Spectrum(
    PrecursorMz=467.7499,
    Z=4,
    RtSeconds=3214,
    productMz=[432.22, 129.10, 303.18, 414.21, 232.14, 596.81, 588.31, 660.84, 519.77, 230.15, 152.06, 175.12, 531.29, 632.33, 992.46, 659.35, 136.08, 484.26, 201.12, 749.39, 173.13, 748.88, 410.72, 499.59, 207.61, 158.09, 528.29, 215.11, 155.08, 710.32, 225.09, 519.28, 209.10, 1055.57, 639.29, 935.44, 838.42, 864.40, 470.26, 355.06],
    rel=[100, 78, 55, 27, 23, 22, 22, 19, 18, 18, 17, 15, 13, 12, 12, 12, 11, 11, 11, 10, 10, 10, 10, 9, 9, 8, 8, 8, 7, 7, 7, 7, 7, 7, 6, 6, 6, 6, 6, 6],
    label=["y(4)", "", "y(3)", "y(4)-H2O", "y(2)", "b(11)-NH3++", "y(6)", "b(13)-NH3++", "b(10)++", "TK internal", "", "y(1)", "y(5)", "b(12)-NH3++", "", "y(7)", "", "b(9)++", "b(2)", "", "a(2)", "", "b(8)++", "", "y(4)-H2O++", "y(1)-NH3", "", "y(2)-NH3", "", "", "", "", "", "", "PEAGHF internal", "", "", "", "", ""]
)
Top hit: VTKPEAGHFAK(+43.01)AGVEAGR, 85%
Modified residues: carbamylation on K11
Elemental formula: C81H130N26O25
Monoisotopic mass: 1866.9700 Da
Intensity explained: 66%
Precursor neutral mass: 1866.970 Da
Residues the ladder does not order: V1-T2, K3-H8

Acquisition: Protease: trypsin. MS instrument: Q Exactive HF | fragmentation: HCD.